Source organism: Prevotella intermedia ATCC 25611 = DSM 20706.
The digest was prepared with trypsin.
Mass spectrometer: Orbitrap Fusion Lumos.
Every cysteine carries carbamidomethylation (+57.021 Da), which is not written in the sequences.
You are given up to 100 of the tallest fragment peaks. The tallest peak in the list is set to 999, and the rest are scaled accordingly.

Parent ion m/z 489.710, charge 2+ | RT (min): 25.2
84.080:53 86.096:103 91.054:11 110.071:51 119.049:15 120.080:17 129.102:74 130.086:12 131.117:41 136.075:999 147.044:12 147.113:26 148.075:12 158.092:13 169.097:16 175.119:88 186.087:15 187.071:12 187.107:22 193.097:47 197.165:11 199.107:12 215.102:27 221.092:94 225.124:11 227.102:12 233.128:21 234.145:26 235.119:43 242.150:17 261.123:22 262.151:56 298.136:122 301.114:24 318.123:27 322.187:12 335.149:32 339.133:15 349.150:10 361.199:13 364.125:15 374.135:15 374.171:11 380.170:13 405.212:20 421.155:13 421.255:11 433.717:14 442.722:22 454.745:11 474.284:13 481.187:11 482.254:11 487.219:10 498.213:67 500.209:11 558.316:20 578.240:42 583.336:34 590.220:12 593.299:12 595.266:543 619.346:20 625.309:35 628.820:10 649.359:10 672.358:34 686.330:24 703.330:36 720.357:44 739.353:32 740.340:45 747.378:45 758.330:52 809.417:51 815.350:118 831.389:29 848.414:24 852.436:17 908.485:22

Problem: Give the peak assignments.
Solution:
imm. Y 136.075
y1-NH3 158.092
y1 175.119
a2 193.097
b2 221.092
internal YP-CO 233.128
internal YP 261.123
y4(2+) 298.136
y2-NH3 318.123
y2 335.149
internal PYC 421.155
y3-NH3 481.187
y3 498.213
y4-NH3 578.240
y4 595.266
y5 758.330
y6 815.350

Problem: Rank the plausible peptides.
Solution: YGYPYCR
Probability: 99%

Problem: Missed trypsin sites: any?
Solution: There are none.

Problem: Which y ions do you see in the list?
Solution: y1, y2, y3, y4, y5 and y6.

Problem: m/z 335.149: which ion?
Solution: You are looking at y2 at m/z 335.149, which corresponds to the last 2 residues (CR), charge 1+.

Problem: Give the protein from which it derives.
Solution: Glycosyl transferase family 2 (CTM58_04145, A0A2M8TTX2), residues 138 to 144 (shared; other genes: 12).